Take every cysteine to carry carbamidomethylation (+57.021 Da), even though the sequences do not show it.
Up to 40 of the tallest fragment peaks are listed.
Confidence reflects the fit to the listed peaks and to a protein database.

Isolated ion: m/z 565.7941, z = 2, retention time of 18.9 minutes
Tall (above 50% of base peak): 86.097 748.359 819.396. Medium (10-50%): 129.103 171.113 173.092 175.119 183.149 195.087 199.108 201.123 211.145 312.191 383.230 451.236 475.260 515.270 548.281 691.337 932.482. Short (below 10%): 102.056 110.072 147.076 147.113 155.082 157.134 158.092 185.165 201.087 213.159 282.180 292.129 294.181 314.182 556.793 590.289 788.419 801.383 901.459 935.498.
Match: TPIAGTDAAASR 99%
Modified residues: none | Formula: C46H79N15O18 | Error: +0.8 ppm | Matched intensity: 71% | Source protein: DNA hydrolase (FRAAL0511, Q0RTB5) | Location: 155-166 | Protein's organism: Frankia alni | Measured neutral mass: 1129.574 Da | Order not fixed by the main ion series: A8-S11
Fragment ions:
175.119,y1
475.260,y5
590.289,y6
691.337,y7
748.359,y8
819.396,y9
932.482,y10
515.270,y11++
199.108,b2
312.191,b3
383.230,b4
158.092,y1-NH3
801.383,y9-H2O
294.181,b3-H2O
171.113,a2
556.793,p-H2O++
183.149,internal PI-CO
211.145,internal PI
282.180,internal PIA
86.097,immonium L/I

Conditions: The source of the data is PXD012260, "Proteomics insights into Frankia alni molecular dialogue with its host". Species sampled: Frankia alni ACN14a. Sample conditions: strain: ACN14a. Digestion of the proteins employed trypsin. Instrument = Q Exactive.